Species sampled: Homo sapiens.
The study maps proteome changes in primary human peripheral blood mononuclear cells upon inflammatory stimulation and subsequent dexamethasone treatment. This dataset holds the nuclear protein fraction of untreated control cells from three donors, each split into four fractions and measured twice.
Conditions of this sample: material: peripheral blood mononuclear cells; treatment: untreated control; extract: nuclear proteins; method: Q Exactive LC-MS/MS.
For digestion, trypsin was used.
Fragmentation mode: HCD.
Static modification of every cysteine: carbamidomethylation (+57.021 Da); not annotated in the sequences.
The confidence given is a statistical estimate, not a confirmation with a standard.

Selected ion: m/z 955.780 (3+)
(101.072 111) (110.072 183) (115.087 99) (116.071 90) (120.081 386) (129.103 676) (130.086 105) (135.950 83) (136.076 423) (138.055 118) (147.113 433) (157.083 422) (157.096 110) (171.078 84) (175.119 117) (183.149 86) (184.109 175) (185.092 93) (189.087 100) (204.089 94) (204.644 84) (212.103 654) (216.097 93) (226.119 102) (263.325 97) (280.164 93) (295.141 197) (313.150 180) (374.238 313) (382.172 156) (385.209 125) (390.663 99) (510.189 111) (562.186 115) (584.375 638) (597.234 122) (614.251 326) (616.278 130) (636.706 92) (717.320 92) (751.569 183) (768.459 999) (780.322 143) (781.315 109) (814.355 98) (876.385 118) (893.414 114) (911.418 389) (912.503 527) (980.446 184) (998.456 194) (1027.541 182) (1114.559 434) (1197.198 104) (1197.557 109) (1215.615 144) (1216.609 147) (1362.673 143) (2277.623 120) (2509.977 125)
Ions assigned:
  147.113 y1 +K
  374.238 y4 +GGI
  584.375 y6 +PL
  768.459 y8 +PS
  912.503 y10 +GS
  1027.541 y11 +D
  1114.559 y12 +S
  1215.615 y13 +T
  1362.673 y14 +F
  129.103 y1-H2O
  130.086 y1-NH3
  295.141 int(PNT-H2O)
  313.150 int(PNT)
  385.209 int(SPSI)
  101.072 immonium Q
  120.081 immonium F
  1216.609 y13 isotope
Putative peptide: [+42.0106]-M[+15.9949]QNNSSPSISPNTSFTSDGSPSPLGGIK 90%
Modifications: acetylation on the N-terminus and oxidation on M1
Formula: C119H189N33O47S
Theoretical neutral mass: 2864.3134 Da
Share of listed intensity explained: 46%
Precursor neutral mass: 2864.318 Da
Order not fixed by the main ion series: M1-S14, G19-S20, P21-S22, P23-L24, G25-I27